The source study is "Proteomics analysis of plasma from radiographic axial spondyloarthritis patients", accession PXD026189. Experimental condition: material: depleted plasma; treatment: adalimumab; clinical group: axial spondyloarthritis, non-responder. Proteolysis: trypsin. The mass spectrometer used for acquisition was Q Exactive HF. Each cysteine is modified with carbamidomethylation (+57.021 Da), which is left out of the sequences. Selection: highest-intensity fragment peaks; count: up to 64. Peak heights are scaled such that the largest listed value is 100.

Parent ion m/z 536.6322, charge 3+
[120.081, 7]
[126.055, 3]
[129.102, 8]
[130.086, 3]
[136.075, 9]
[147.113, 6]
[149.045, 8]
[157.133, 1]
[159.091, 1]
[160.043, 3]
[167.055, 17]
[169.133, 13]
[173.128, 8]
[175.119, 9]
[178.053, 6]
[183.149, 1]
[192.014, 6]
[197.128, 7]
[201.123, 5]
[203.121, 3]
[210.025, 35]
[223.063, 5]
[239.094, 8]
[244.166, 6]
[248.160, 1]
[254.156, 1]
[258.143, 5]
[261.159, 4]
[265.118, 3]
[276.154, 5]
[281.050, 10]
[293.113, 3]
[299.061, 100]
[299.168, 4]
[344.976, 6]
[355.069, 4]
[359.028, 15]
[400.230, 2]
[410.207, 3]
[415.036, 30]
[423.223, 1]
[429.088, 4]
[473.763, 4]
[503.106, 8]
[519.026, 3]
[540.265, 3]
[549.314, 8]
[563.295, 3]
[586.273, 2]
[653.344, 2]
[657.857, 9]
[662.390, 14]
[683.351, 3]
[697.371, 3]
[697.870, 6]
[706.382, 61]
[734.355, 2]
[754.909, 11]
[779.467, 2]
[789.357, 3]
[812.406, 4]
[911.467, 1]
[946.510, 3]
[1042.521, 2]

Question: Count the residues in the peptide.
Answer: Its length is 13 residues.

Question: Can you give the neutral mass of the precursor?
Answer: Neutral mass: 1606.875 Da; formula: (m/z − 1.00728) × 3.

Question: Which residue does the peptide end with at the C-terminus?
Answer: Arginine (R).

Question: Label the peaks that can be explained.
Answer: y1 at 175.119, y4 at 549.314, y6^2+ at 400.230, y7^2+ at 473.763, y10^2+ at 657.857, y11^2+ at 706.382, y12^2+ at 754.909, b2 at 197.128, y11-H2O^2+ at 697.371, y11-NH3^2+ at 697.870, a2 at 169.133, internal PPPRD at 563.295, imm(F) at 120.081

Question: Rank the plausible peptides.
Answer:
1. VPPPRDFHINLFR (99%)

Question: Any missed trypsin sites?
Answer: No cut occurred after R5, so the count is 1.

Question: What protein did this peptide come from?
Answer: Complement C2 (C2, P06681), residues 722 to 734.

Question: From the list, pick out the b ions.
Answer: b2.

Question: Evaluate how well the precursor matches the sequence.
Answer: Theory gives m/z 536.6317; the error is then +1.0 ppm.